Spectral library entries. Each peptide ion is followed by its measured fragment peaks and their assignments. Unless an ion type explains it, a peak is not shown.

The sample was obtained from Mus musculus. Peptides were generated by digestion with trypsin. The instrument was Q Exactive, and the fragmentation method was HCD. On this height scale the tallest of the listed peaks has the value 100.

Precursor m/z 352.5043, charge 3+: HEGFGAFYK
84.045 4 = imm. E-H2O
84.082 23 = imm. K-NH3
110.072 30 = imm. H
120.081 100 = imm. F
129.103 19 = y1-H2O
130.087 13 = y1-NH3
136.076 23 = imm. Y
147.113 27 = y1
239.114 2 = a2
249.098 2 = b2-H2O
267.110 19 = b2
276.134 3 = internal FGA
306.121 16 = b3-H2O
310.176 26 = y2
324.130 21 = b3
443.207 3 = a4
457.244 13 = y3
471.200 6 = b4
528.220 15 = b5
585.305 3 = y5
Certainty: very strong

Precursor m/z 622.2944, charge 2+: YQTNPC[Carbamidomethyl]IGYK
86.097 7 = imm. L/I
101.071 3 = imm. Q
129.102 15 = y1-H2O
130.086 11 = y1-NH3
133.043 3 = imm. C(cam)
136.076 100 = imm. Y
147.113 20 = y1
171.112 3 = internal IG
258.093 4 = internal PC[Carbamidomethyl]
275.103 18 = b2-NH3
292.130 26 = b2
367.198 11 = y3
371.176 4 = internal PC[Carbamidomethyl]I
393.176 2 = b3
428.194 3 = internal PC[Carbamidomethyl]IG
480.281 4 = y4
531.755 3 = y9-H2O++
640.307 3 = y5
737.364 39 = y6
851.407 9 = y7
952.454 38 = y8
1063.479 4 = y9-NH3
Certainty: very strong

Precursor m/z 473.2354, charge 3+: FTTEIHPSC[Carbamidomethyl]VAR
110.072 41 = imm. H
120.081 100 = imm. F
133.043 2 = imm. C(cam)
157.097 2 = internal PS-CO
175.120 8 = y1
185.092 5 = internal PS
203.103 4 = internal TT
221.128 19 = a2
223.155 3 = internal IH-CO
231.095 9 = internal TE
235.118 3 = internal HP
249.124 5 = b2
251.151 7 = internal IH
314.134 4 = internal TTE-H2O
332.143 4 = internal TTE
345.173 9 = y6++
380.193 2 = internal EIH
404.697 6 = b7-H2O++
413.703 12 = b7++
470.246 3 = y8++
481.239 5 = internal TEIH
488.233 3 = y4-NH3
505.257 3 = y4
585.290 10 = y10++
592.288 8 = b5
635.812 6 = y11++
671.328 3 = y6-H2O
672.318 3 = y6-NH3
689.339 79 = y6
826.397 16 = b7
939.473 3 = y8
Certainty: very strong